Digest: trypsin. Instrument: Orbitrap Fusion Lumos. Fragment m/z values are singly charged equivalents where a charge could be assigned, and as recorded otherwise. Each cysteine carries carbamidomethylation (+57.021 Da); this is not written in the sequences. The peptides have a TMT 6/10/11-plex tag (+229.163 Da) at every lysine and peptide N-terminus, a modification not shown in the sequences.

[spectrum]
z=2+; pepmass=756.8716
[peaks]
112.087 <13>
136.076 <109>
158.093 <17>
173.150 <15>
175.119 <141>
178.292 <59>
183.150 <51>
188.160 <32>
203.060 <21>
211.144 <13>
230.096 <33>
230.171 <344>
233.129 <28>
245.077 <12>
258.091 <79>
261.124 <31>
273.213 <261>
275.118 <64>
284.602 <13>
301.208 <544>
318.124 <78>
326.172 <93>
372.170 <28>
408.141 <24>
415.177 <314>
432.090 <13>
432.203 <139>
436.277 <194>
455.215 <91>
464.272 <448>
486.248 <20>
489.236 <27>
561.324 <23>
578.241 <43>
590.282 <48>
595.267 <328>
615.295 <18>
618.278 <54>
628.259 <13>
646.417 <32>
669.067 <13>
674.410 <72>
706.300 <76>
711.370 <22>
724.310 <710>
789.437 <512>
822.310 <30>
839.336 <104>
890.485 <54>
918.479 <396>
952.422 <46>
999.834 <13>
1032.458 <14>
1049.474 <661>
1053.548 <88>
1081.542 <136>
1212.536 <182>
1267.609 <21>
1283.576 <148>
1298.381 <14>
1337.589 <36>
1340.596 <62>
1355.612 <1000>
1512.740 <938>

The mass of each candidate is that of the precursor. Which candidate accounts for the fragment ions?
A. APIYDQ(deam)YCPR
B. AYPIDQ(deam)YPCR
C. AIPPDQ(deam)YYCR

B, namely AYPIDQ(deam)YPCR.

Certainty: secure, 99%
Peak annotations:
175.119  y1
432.203  y3
595.267  y4
724.310  y5
839.336  y6
952.422  y7
1049.474  y8
1212.536  y9
301.208  b1
464.272  b2
561.324  b3
674.410  b4
789.437  b5
918.479  b6
1081.542  b7
158.093  y1-NH3
318.124  y2-NH3
415.177  y3-NH3
578.241  y4-NH3
822.310  y6-NH3
1032.458  y8-NH3
273.213  a1
436.277  a2
646.417  a4
890.485  a6
1053.548  a7
1512.740  parent
183.150  internal PI-CO
211.144  internal PI
230.096  internal PC-CO
233.129  internal YP-CO
245.077  internal DQ(deam)
258.091  internal PC
261.124  internal YP
326.172  internal PID
408.141  internal DQ(deam)Y
455.215  internal PIDQ(deam)
489.236  internal YPID
618.278  internal PIDQ(deam)Y
112.087  immonium R-NH3
136.076  immonium Y
230.171  cleaved tag